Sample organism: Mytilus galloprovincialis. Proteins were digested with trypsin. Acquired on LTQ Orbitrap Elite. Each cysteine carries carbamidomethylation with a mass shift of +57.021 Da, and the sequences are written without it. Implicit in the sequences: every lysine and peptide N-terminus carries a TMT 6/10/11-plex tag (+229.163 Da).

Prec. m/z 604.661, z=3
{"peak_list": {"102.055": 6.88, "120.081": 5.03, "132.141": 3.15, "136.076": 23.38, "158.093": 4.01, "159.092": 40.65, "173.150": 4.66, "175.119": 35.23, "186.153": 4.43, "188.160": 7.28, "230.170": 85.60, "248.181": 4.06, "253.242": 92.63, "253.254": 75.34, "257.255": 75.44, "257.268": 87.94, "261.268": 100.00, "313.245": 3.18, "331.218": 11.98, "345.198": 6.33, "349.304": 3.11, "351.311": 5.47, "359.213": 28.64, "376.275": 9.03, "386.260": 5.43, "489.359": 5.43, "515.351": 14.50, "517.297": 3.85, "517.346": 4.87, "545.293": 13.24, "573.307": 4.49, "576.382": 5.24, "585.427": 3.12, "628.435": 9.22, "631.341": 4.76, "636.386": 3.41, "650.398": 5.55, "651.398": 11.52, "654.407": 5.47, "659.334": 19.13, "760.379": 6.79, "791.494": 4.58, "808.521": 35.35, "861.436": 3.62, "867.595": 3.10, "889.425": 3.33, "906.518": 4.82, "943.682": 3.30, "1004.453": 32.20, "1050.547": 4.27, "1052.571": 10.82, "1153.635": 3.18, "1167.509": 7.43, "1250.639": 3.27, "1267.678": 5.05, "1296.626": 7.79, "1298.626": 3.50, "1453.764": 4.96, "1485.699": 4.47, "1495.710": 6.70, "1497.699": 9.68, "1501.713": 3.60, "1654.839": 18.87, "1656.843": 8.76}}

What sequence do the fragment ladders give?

Precursor at m/z 604.661 and 3+, hence neutral mass 1810.961 Da.

y series, read from the C-terminus, starting from water plus a proton (19.018):
y1 175.119: +156.101 = R
y(n) 808.521: +633.402 = a gap (residues unknown)
y(n) 1153.635: +345.114 = a gap (residues unknown)
y(n) 1267.678: +114.043 = N
y(n) 1453.764: +186.086 = W
Gap from the last y ion to MH+: 358.20 = E with the terminal +229.16

Series: b; read from: N-terminus; start: a proton (1.007):
b1 359.213: +358.206 = E with the terminal +229.16
b2 545.293: +186.080 = W
b3 659.334: +114.041 = N
b4 760.379: +101.045 = T
b5 889.425: +129.046 = E
b6 1004.453: +115.028 = D
b7 1167.509: +163.056 = Y
Beyond the last b ion, up to the whole peptide (MH+, less water): 626.45 = a gap (residues unknown)

Across the two ladders, b 1167.509 to the complement of y 175.119: 470.35 = perhaps K(+229.16) + L/I (order unknown)

Together the steps give EWNTEDY<470.35>R, with each open stretch written as its mass.

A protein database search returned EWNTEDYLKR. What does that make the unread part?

470.35 Da is LK[TMT6plex], whose residues add up to 470.342.
Peptide mass: 1810.962 Da (calculated).

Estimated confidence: 0.99
Fragment ions: 102.055 is imm. E; 136.076 is imm. Y; 158.093 is y1-NH3; 159.092 is imm. W; 175.119 is y1; 230.170 is cleaved tag; 331.218 is a1; 359.213 is b1; 515.351 is y2-NH3; 517.297 is a2; 545.293 is b2; 628.435 is y3-NH3; 631.341 is a3; 659.334 is b3; 760.379 is b4; 791.494 is y4-NH3; 808.521 is y4; 861.436 is a5; 889.425 is b5; 906.518 is y5-NH3; 1004.453 is b6; 1153.635 is y7; 1167.509 is b7; 1267.678 is y8; 1453.764 is y9